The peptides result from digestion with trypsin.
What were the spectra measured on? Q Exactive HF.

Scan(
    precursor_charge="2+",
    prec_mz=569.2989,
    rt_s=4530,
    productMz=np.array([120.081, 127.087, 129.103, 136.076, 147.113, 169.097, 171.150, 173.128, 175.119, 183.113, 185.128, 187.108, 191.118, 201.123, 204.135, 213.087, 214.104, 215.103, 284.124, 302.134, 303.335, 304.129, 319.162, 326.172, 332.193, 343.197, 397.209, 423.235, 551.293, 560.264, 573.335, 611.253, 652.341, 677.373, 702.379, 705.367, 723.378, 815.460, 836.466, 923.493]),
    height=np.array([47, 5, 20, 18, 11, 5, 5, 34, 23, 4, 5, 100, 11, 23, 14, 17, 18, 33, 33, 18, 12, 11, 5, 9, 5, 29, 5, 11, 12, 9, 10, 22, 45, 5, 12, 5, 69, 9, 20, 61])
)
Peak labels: 175.119 y1 +R, 423.235 y3 +FT, 551.293 y4 +Q, 652.341 y5 +T, 723.378 y6 +A, 836.466 y7 +L, 923.493 y8 +S, 215.103 b2 +DV, 302.134 b3 +S, 705.367 y6-H2O, 284.124 b3-H2O, 397.209 b4-H2O, 187.108 a2, 173.128 internal SL-CO, 183.113 internal SL-H2O, 185.128 internal LA, 201.123 internal SL, 120.081 immonium F
Putative peptide: DVSLATQFTR - very high, 99%
Theoretical neutral mass: 1136.5826 Da
Precursor error: +0.6 ppm